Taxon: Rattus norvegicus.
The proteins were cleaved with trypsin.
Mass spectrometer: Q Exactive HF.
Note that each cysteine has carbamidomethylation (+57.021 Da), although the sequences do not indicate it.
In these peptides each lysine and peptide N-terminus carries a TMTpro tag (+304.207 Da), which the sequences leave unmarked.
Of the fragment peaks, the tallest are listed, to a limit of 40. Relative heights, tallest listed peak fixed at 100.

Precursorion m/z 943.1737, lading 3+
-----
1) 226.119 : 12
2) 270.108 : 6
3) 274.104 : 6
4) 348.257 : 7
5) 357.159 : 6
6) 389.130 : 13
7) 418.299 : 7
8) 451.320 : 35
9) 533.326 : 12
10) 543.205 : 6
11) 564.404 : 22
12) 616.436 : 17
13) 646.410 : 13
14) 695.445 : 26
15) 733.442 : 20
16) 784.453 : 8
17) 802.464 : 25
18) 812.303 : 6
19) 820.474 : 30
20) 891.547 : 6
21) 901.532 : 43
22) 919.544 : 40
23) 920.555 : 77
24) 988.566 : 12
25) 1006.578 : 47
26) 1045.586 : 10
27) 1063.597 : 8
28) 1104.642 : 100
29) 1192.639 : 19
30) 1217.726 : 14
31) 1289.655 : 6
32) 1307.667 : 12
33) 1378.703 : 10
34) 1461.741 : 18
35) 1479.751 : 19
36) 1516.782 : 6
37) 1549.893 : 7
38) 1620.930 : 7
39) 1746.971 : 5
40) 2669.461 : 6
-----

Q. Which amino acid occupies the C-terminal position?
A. Lysine, symbol K.

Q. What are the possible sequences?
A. LDLSSVSGEDATMLPSPQMLK
Match confidence: 0.99

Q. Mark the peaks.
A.
226.119 int. PQ
274.104 int. SGE
357.159 int. PQM
389.130 int. SGED
418.299 b1
451.320 y1
533.326 b2
564.404 y2
646.410 b3
695.445 y3
733.442 b4
802.464 b5-H2O
820.474 b5
891.547 a6
901.532 b6-H2O
919.544 b6
920.555 y5
988.566 b7-H2O
1006.578 b7
1045.586 b8-H2O
1063.597 b8
1104.642 y7
1192.639 b9
1217.726 y8
1289.655 b10-H2O
1307.667 b10
1378.703 b11
1461.741 b12-H2O
1479.751 b12

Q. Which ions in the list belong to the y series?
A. y1, y2, y3, y5, y7 and y8.

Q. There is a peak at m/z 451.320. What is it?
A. Identity of m/z 451.320: y1 - the last residue (K), charge 1+.

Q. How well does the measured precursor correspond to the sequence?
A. Compared with the calculated m/z (943.1741), the error amounts to -0.4 ppm.

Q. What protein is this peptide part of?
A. Phosphoinositide phospholipase C (Plch2, A0A8I6GLE1), residues 586 to 606.